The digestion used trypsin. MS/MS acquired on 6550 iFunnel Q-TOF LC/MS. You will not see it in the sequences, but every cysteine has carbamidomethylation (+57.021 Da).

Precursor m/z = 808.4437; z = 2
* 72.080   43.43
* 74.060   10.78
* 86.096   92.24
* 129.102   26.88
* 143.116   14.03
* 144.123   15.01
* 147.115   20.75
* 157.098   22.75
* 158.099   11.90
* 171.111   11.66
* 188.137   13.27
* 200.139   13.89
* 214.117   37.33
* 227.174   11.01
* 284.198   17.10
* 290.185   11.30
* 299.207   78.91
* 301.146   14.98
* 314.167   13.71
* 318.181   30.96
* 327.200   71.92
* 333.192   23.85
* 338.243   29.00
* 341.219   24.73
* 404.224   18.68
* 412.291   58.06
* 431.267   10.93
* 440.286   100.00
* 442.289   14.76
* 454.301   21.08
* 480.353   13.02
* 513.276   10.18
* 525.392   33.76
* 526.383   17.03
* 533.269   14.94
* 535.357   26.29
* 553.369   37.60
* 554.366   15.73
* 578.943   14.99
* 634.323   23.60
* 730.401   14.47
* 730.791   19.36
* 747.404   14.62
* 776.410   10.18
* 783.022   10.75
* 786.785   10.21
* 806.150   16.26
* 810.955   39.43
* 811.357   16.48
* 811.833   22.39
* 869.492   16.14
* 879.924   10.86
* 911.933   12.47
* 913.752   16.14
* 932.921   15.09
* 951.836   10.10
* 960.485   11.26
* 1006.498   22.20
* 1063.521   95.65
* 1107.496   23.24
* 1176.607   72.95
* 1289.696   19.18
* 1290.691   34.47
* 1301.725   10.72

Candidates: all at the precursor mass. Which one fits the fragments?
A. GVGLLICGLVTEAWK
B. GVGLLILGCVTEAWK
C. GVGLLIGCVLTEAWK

Candidate C, GVGLLIGCVLTEAWK. b and y ions matched to peaks: 14 for A, 14 for B and 17 for C.

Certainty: 0.99
Peak annotations:
| m/z | ion |
|---|---|
| 72.080 | imm. V |
| 74.060 | imm. T |
| 86.096 | imm. L/I |
| 129.102 | a2 |
| 143.116 | internal GL-CO |
| 147.115 | y1 |
| 157.098 | b2 |
| 171.111 | internal GL |
| 214.117 | b3 |
| 227.174 | internal LL |
| 284.198 | internal GLL |
| 299.207 | a4 |
| 327.200 | b4 |
| 333.192 | y2 |
| 404.224 | y3 |
| 412.291 | a5 |
| 440.286 | b5 |
| 533.269 | y4 |
| 535.357 | b6-H2O |
| 553.369 | b6 |
| 634.323 | y5 |
| 730.401 | y13++ |
| 747.404 | y6 |
| 869.492 | b9 |
| 1006.498 | y8 |
| 1063.521 | y9 |
| 1176.607 | y10 |
| 1289.696 | y11 |